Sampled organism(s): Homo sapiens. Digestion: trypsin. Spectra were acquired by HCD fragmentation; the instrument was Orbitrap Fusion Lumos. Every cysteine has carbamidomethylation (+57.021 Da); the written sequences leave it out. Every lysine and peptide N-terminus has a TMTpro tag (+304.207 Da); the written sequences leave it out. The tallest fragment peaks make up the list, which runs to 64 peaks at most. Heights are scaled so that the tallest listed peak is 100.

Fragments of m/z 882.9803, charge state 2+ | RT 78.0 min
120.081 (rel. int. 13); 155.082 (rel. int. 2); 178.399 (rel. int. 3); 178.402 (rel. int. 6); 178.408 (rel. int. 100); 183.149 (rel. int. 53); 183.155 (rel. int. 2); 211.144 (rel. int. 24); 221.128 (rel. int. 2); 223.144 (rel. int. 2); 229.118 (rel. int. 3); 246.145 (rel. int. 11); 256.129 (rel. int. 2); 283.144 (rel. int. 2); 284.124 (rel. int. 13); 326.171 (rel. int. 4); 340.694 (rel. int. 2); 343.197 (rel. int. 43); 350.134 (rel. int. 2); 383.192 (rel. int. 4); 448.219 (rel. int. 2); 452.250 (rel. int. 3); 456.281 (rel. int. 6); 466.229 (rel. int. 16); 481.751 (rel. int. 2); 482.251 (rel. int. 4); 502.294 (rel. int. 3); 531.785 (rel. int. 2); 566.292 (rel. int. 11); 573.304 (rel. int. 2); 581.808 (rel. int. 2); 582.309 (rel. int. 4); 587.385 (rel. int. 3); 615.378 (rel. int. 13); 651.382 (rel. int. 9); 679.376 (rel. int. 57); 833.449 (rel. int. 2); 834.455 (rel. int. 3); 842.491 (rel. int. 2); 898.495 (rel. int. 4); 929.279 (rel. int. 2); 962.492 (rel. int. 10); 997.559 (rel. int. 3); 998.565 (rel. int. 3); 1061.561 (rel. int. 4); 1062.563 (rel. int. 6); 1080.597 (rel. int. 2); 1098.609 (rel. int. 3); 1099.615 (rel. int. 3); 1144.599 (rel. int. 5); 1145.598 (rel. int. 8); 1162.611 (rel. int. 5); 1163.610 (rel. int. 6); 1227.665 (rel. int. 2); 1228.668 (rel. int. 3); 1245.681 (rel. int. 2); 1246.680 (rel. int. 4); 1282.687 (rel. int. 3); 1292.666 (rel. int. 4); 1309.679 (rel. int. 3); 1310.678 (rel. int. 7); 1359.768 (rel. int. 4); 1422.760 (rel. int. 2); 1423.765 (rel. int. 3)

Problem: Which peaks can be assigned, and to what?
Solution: {"120.081": "imm. F", "229.118": "y2-NH3", "246.145": "y2", "284.124": "internal-PGE", "326.171": "y3-NH3", "343.197": "y3", "383.192": "internal-PGEV", "452.250": "b1", "456.281": "y4", "502.294": "b2-CH4SO", "566.292": "b2", "615.378": "b3-CH4SO", "651.382": "a3", "679.376": "b3", "833.449": "b5", "898.495": "b6-CH4SO", "962.492": "b6", "997.559": "b7-CH4SO", "998.565": "b7-CH4SO isotope", "1061.561": "b7", "1098.609": "b8-CH4SO", "1099.615": "b8-CH4SO isotope", "1144.599": "b8-H2O", "1162.611": "b8", "1163.610": "b8 isotope", "1245.681": "b9-CH4SO", "1309.679": "b9", "1422.760": "b10", "1423.765": "b10 isotope"}

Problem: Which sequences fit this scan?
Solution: M[+15.9949]NLPGEVTFLPLN (near certain)

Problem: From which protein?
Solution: Structural maintenance of chromosomes protein 3 (SMC3, Q9UQE7), residues 579 to 591.

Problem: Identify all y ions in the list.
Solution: y2, y3 and y4.

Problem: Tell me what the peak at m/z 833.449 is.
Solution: At m/z 833.449 the ion is b5, which denotes the first 5 residues (MNLPG), charge 1+.

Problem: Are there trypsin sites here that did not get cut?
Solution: The peptide contains none.